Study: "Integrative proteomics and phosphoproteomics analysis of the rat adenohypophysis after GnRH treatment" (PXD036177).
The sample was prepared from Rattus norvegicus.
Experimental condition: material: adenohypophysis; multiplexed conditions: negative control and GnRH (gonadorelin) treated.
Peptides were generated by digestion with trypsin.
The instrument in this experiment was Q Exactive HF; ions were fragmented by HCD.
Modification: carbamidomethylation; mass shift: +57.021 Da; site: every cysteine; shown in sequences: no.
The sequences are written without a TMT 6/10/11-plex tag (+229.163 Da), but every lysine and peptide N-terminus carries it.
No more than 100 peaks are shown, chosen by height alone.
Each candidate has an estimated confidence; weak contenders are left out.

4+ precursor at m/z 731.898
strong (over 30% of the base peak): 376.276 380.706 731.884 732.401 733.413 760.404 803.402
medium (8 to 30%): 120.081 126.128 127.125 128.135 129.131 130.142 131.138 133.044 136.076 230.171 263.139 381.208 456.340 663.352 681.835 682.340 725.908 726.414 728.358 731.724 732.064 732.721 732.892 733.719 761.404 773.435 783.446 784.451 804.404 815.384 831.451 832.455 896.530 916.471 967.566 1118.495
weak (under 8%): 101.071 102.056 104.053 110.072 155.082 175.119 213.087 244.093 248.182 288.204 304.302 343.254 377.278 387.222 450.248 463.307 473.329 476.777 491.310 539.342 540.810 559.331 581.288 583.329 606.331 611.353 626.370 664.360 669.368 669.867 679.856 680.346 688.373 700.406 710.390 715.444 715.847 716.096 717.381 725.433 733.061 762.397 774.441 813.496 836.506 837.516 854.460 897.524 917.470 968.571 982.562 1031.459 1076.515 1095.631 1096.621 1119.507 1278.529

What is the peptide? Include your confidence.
{"ILPDDLAQQNLIVSNTEAPGDDK": 0.99}

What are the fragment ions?
376.28 is y1; 606.33 is y3; 663.35 is y4; 760.40 is y5; 380.71 is y5^2; 343.25 is b1; 456.34 is b2; 783.45 is b5; 896.53 is b6; 967.57 is b7; 1095.63 is b8; 101.07 is imm(Q); 102.06 is imm(E); 230.17 is whole tag; 126.13 is tag reporter; 127.13 is tag reporter; 128.14 is tag reporter; 129.13 is tag reporter; 130.14 is tag reporter; 131.14 is tag reporter; 377.28 is y1+i; 381.21 is y5^2+i; 664.36 is y4+i; 761.40 is y5+i; 784.45 is b5+i; 968.57 is b7+i